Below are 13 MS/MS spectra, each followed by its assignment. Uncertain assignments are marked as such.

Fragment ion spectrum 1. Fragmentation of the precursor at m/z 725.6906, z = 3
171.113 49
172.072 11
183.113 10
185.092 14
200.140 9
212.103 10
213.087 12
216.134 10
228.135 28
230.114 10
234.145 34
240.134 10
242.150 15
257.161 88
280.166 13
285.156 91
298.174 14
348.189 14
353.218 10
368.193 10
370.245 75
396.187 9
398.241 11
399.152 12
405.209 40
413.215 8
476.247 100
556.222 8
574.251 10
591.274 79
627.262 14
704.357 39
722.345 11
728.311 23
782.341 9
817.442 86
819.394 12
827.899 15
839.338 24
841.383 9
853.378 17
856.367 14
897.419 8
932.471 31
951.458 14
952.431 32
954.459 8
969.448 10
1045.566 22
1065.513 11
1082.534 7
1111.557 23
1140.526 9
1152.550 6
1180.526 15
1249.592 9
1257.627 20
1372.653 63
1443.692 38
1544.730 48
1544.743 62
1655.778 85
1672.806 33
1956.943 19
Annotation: 234.15 is y2, 348.19 is y3, 405.21 is y4, 476.25 is y5, 591.27 is y6, 704.36 is y7, 817.44 is y8, 932.47 is y9, 171.11 is b2, 228.14 is b3, 285.16 is b4, 398.24 is b5, 216.13 is y2-H2O, 230.11 is y5-NH3^2, 574.25 is y6-NH3, 200.14 is a3, 257.16 is a4, 370.25 is a5, 172.07 is GGG internal
Rank 1: LGGGIQTADEM(+57.02)LDLIDAGNSK 0.35 / LGGGIQTAD(+57.02)EMLDLIDAGNSK 0.10 / LGGGIQTADE(+57.02)MLDLIDAGNSK 0.10 / (+57.02)-LGGGIQTADEMLDLIDAGNSK 0.10 / another sequence or form 0.35
Same sequence; the site is what is uncertain.

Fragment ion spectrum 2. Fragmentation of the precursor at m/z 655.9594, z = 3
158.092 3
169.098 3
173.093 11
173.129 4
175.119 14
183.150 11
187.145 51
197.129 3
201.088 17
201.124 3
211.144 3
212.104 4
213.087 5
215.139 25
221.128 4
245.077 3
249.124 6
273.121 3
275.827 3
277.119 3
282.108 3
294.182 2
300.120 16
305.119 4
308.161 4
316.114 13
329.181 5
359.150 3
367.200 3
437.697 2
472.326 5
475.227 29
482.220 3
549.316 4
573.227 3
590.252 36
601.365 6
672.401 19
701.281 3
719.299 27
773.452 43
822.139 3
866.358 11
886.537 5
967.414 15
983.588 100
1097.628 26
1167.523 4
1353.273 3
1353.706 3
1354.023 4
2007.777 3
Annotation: 175.12 is y1, 475.23 is y4, 590.25 is y5, 719.30 is y6, 866.36 is y7, 967.41 is y8, 1167.52 is y10, 201.09 is b2, 316.11 is b3, 158.09 is y1-NH3, 273.12 is y2-NH3, 573.23 is y5-NH3, 701.28 is y6-H2O, 173.09 is a2, 282.11 is PDS-H2O internal, 300.12 is PDS internal
Rank 1: AEDAPDSLSLTFEN(+0.98)GQDR 0.99
Modified residues: deamidation on N14
Elemental formula: C81H124N22O35
Calculated mass: 1964.8599 Da
Precursor mass error: -1.8 ppm
Share of listed intensity explained: 35%
Stretches of unproven order: A1-E2, A4-L8, S9-L10, G15-D17

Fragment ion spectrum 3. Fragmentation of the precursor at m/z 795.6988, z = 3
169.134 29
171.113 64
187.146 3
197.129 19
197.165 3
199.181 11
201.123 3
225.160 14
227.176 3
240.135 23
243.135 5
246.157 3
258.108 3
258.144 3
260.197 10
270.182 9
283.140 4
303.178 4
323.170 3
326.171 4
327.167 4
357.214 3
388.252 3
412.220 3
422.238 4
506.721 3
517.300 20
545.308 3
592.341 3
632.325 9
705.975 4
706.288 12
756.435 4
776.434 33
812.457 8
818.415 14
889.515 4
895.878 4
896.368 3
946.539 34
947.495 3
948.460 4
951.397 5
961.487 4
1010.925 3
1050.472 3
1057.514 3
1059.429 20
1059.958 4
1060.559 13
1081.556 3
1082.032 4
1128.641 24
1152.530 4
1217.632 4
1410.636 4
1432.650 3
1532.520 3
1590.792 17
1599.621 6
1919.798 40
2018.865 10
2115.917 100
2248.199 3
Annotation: 260.20 is y2, 388.25 is y3, 517.30 is y4, 632.33 is y5, 818.42 is y6, 895.88 is y15^2, 1919.80 is y16, 2018.87 is y17, 2115.92 is y18, 705.98 is y18^3, 171.11 is b2, 270.18 is b3, 951.40 is y16-H2O^2, 169.13 is VP-CO internal, 197.13 is VP internal, 258.11 is EQ internal, 326.17 is PVE internal
Rank 1: VAVPVENEDGTTGFEWDEQLK with a sodium ion in place of a proton (+21.982 Da) (unlocalised) 0.90
Taxon: Verticillium dahliae

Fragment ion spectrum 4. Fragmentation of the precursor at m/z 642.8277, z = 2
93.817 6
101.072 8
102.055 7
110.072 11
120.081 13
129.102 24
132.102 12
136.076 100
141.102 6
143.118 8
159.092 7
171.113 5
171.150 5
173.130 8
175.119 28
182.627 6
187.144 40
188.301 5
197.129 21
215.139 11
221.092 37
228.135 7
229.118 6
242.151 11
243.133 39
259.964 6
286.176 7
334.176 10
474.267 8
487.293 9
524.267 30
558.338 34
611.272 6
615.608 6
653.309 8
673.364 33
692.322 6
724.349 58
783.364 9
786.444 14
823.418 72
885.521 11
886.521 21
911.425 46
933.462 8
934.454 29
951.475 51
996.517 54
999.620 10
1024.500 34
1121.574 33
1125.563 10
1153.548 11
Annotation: 132.10 is y1, 653.31 is y6, 724.35 is y7, 823.42 is y8, 951.48 is y9, 1121.57 is y11, 221.09 is b2, 334.18 is b3, 783.36 is b7, 911.43 is b9, 1024.50 is b10, 1153.55 is b11, 243.13 is y2-H2O, 933.46 is y9-H2O, 934.45 is y9-NH3, 996.52 is a10, 143.12 is GL-CO internal, 171.11 is GL internal, 228.14 is QV internal, 242.15 is LQ internal, 101.07 is immonium Q, 102.06 is immonium E, 136.08 is immonium Y
Rank 1: YGLQVAEAGLEL + a sodium ion in place of a proton (+21.982 Da) (site open) 0.90
Taxon: Verticillium dahliae

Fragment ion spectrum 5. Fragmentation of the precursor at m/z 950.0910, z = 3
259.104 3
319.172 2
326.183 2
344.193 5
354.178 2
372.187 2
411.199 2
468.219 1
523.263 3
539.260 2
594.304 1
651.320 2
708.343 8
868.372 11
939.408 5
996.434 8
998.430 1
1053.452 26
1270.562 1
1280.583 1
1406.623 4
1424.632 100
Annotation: no ion series assigned
Rank 1: unassigned

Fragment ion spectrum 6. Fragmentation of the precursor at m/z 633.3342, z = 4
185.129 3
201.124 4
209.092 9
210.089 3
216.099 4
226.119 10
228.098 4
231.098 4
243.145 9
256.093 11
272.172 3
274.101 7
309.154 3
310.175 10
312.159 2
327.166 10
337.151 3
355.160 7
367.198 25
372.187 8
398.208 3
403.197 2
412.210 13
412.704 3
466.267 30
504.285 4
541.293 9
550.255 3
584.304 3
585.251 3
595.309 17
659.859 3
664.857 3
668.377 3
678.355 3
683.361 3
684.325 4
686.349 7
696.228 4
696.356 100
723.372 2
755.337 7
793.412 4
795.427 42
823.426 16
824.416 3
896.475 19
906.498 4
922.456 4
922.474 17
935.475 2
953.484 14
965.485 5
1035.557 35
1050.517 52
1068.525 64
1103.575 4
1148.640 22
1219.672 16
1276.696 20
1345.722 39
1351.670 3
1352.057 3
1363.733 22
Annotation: 310.18 is y2, 367.20 is y3, 466.27 is y4, 595.31 is y5, 696.36 is y6, 795.43 is y7, 398.21 is y7^2, 896.48 is y8, 953.48 is y9, 1068.53 is y10, 584.30 is y11^2, 243.15 is b2, 372.19 is b3, 686.35 is b7, 412.21 is b8^2, 922.47 is b9, 1035.56 is b10, 1148.64 is b11, 1219.67 is b12, 1276.70 is b13, 1363.73 is b14, 678.36 is y6-H2O, 935.48 is y9-H2O, 1050.52 is y10-H2O, 226.12 is b2-NH3, 355.16 is b3-NH3, 403.20 is b8-H2O^2, 1345.72 is b14-H2O, 185.13 is LA internal, 201.12 is TV internal, 216.10 is GTG internal, 231.10 is TE internal, 256.09 is N(+0.98)GT-H2O internal, 274.10 is N(+0.98)GT internal
Rank 1: NKEGTGVHVILAGSVN(+0.98)GTVTEVGYK 0.90
Modified residues: deamidation on N16
Elemental formula: C110H180N30O38
Calculated mass: 2529.3075 Da
Precursor mass error: +0.1 ppm
Share of listed intensity explained: 83%
Stretches of unproven order: N1-K2, G4-V7, Y24-K25

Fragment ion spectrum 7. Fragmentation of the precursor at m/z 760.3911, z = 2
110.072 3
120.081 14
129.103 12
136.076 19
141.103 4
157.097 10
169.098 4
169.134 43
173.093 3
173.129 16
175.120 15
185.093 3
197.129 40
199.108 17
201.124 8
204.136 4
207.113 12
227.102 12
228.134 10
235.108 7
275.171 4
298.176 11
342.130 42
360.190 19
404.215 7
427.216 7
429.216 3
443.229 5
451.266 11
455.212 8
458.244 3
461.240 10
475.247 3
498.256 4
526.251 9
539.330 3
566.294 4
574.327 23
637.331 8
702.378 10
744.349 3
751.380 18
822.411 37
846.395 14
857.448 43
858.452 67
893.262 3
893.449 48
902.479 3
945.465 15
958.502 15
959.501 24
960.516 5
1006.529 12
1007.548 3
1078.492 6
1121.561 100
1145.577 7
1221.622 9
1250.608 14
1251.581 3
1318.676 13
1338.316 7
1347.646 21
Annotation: no ion series assigned
Rank 1: no peptide assigned

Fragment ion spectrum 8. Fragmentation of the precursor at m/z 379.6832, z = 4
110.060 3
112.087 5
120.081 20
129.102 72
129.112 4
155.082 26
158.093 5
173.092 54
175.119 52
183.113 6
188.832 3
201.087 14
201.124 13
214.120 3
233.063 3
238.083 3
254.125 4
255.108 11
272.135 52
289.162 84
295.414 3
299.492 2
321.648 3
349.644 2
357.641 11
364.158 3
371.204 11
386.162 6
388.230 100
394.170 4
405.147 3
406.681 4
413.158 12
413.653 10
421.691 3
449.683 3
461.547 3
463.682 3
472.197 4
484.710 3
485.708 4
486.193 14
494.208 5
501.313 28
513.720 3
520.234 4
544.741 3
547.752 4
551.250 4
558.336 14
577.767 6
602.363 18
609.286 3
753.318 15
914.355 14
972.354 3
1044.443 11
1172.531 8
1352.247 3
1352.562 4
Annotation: 175.12 is y1, 289.16 is y2, 388.23 is y3, 501.31 is y4, 602.36 is y5, 406.68 is y7^2, 544.74 is y9^2, 201.09 is b2, 914.36 is b8, 158.09 is y1-NH3, 272.14 is y2-NH3, 371.20 is y3-NH3, 173.09 is a2, 214.12 is VN internal, 112.09 is immonium R-NH3, 120.08 is immonium F, 129.11 is immonium R
Rank 1: AEVKFEGDTLVNR and a calcium ion in place of two protons (+37.947 Da), position not fixed by the fragments 0.90
Taxon: Aequorea victoria

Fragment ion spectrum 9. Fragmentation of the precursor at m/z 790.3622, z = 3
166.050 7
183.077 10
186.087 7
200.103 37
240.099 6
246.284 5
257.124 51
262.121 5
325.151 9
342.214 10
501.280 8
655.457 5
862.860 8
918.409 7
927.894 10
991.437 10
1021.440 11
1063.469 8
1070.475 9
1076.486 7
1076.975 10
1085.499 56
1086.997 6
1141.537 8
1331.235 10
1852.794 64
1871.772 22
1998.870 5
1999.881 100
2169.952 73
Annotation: 1852.79 is y18, 1999.88 is y19, 2169.95 is y21, 1085.50 is y21^2, 200.10 is b2, 257.12 is b3, 918.41 is y18-NH3^2, 991.44 is y19-H2O^2, 1076.49 is y21-H2O^2, 1076.98 is y21-NH3^2, 183.08 is b2-NH3, 240.10 is b3-NH3, 186.09 is QG internal, 262.12 is FGG internal
Rank 1: AQGLFGGLSSYFEQAASSPTGQK with a calcium ion in place of two protons (+37.947 Da); the site is not settled 0.30 / another sequence or form 0.70

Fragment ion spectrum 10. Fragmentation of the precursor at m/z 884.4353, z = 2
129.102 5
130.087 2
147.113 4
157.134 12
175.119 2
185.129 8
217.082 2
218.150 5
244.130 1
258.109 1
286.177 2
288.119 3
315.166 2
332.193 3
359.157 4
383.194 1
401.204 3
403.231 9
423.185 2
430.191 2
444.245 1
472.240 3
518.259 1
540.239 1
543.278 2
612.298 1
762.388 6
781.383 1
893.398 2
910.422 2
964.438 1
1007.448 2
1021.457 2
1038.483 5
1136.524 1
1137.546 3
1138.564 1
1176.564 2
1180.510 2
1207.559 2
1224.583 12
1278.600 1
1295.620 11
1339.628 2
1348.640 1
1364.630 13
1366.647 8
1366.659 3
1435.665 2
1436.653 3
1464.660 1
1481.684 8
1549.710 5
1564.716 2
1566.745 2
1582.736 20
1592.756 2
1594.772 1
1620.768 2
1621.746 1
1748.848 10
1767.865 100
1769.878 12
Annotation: 175.12 is y1, 762.39 is y7, 1176.56 is y11, 1339.63 is y12, 1582.74 is y14, 185.13 is b2, 1592.76 is b15, 157.13 is a2
Rank 1: AIDKYADLDPSFAGQR selected as M+1 0.30 / another sequence or form 0.70

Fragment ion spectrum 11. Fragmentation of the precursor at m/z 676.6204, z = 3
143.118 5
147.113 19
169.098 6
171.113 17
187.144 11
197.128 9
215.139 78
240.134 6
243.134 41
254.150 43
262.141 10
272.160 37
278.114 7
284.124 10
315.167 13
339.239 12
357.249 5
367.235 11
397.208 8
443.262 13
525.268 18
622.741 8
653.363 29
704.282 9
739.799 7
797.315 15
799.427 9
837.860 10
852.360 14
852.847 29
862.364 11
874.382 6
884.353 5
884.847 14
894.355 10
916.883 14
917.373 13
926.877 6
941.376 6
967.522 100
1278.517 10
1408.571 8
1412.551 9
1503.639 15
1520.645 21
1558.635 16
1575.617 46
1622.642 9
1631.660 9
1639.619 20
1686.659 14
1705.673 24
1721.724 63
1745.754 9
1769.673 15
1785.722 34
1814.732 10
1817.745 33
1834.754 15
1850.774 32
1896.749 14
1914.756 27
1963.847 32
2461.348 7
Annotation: no ion series assigned
Rank 1: unknown

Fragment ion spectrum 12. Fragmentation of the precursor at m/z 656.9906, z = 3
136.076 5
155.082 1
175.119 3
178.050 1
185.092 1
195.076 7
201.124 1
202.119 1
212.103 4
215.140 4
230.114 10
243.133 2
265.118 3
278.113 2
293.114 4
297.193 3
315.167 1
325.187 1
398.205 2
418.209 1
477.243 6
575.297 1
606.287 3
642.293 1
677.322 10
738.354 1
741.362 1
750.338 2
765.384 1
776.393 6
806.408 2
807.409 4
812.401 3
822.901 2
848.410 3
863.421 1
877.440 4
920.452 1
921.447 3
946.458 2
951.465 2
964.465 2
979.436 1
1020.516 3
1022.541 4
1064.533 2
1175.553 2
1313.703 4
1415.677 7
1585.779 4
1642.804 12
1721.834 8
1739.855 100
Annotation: no ion series assigned
Rank 1: unassigned

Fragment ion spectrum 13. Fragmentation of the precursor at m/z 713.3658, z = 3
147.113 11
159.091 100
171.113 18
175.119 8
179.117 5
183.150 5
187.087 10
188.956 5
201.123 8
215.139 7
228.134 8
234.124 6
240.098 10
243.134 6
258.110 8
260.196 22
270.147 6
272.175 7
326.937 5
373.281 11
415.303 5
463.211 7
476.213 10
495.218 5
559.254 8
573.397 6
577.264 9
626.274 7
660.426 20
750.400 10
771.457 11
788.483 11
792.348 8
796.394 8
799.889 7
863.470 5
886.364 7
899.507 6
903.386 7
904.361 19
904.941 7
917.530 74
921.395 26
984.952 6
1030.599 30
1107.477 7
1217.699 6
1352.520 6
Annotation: 147.11 is y1, 260.20 is y2, 373.28 is y3, 573.40 is y5, 660.43 is y6, 788.48 is y7, 917.53 is y8, 1030.60 is y9, 476.21 is b4, 577.26 is b5, 792.35 is b7, 921.40 is b8, 1107.48 is b9, 771.46 is y7-NH3, 899.51 is y8-H2O, 559.25 is b5-H2O, 903.39 is b8-H2O, 904.36 is b8-NH3, 171.11 is a2, 201.12 is SL internal, 215.14 is LE-CO internal, 240.10 is QE-H2O internal, 243.13 is LE internal, 258.11 is QE internal, 159.09 is immonium W
Rank 1: PTYNTSQEWLEQSSLLLK selected as M+1 0.99
Modified residues: none
Elemental formula: C96H149N23O32
Calculated mass: 2136.0739 Da
Share of listed intensity explained: 75%
Stretches of unproven order: P1-N4, S6-Q7, S14-L15

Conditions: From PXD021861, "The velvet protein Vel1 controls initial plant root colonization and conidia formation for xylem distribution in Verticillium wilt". Material from Verticillium dahliae JR2 was analysed. Digestion protease: trypsin. Instrument of acquisition: Q Exactive HF. Fragment peaks have been charge-reduced to 1+ wherever their charge could be determined.